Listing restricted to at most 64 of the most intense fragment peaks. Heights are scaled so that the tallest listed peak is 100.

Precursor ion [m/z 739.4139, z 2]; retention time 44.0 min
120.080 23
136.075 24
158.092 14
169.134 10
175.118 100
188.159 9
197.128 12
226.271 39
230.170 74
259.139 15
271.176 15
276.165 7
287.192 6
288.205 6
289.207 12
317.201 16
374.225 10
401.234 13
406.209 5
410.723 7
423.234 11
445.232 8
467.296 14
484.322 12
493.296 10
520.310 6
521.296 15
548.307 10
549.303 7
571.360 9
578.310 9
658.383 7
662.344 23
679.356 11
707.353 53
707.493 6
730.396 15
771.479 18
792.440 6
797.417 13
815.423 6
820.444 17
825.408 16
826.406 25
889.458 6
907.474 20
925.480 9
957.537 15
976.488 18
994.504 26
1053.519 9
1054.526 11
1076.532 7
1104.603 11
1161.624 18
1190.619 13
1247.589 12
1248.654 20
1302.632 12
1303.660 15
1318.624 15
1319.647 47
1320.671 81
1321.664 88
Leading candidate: (+229.16)-SGFGEISSPVIR
Est. probability: 99%
Next best: none close
Modifications: a TMT 6/10/11-plex tag on the N-terminus | Error: -0.5 ppm | Species: Homo sapiens | Measured neutral mass: 1476.813 Da | Order not shown by the fragments: P9-V10
Marked peaks: 120.080 -> imm. F; 158.092 -> y1-NH3; 169.134 -> internal PV-CO; 175.118 -> y1; 197.128 -> internal PV; 230.170 -> tag ion; 271.176 -> y2-NH3; 288.205 -> y2; 289.207 -> a1; 317.201 -> b1; 374.225 -> b2; 467.296 -> y4-NH3; 484.322 -> y4; 493.296 -> a3; 521.296 -> b3; 571.360 -> y5; 578.310 -> b4; 658.383 -> y6; 707.353 -> b5; 730.396 -> precursor-H2O++; 771.479 -> y7; 792.440 -> a6; 820.444 -> b6; 889.458 -> b7-H2O; 907.474 -> b7; 957.537 -> y9; 976.488 -> b8-H2O; 994.504 -> b8; 1104.603 -> y10; 1161.624 -> y11; 1190.619 -> b10

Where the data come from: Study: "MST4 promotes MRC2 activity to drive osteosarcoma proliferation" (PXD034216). Organism: Homo sapiens. Conditions of this sample: strain: SaOS-2; material: osteosarcoma cells; tmt mix: MST4 overexpression and empty vector control, three replicates each. Digestion protease: trypsin. Which instrument and fragmentation? Orbitrap Fusion and HCD.